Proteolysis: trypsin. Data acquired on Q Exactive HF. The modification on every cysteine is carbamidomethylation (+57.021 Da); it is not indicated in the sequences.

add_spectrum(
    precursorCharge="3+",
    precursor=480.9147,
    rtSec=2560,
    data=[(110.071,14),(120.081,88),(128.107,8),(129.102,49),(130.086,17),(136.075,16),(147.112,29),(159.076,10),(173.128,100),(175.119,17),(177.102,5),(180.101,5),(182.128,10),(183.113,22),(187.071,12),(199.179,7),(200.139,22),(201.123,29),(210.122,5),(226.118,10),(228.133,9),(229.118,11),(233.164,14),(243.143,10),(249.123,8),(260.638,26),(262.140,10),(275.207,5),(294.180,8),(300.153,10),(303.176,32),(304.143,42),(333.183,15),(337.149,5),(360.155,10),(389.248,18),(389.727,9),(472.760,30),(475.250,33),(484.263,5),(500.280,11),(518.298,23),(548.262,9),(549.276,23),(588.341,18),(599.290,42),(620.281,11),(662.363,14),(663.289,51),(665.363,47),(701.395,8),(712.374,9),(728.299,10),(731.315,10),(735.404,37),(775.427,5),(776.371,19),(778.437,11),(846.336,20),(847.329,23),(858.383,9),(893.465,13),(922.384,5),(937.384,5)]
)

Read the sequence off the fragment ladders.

The precursor ion (m/z 480.9147, charge 3+) has a neutral mass of 1439.722 Da.

Series: y; read from: C-terminus; start: water plus a proton (19.018):
y1 147.112: +128.094 = K
y2 275.207: +128.095 = K
y3 389.248: +114.041 = N
y4 518.298: +129.050 = E
y5 665.363: +147.065 = F
y6 778.437: +113.074 = L/I
y7 893.465: +115.028 = D
Intact peptide (MH+) less the final y ion: 547.26 = a stretch that the mass alone does not identify

b series, read from the N-terminus, beginning at a proton (1.007):
b2 304.143: +303.136 = maybe M(+15.99) + R; order not shown
b4 548.262: +244.119 = maybe F + P, or L/I + M; order not shown
b5 663.289: +115.027 = D
b6 776.371: +113.082 = L/I

Combined: [303.136 Da][244.119 Da]DLFENKK. These steps give only the mass of each gap. Each L may be isoleucine.

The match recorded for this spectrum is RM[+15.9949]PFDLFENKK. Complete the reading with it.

303.136 = RM[+15.9949] (calculated 303.137)
244.119 = PF (calculated 244.121)
Peptide mass: 1439.723 Da (calculated).

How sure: 99%
Peak annotations:
* 147.112 = y1
* 275.207 = y2
* 389.248 = y3
* 518.298 = y4
* 665.363 = y5
* 333.183 = y5^2+
* 778.437 = y6
* 389.727 = y6^2+
* 893.465 = y7
* 304.143 = b2
* 548.262 = b4
* 663.289 = b5
* 776.371 = b6
* 129.102 = y1-H2O
* 130.086 = y1-NH3
* 500.280 = y4-H2O
* 484.263 = b4-CH4SO
* 599.290 = b5-CH4SO
* 712.374 = b6-CH4SO
* 360.155 = internal PFD
* 120.081 = Imm-F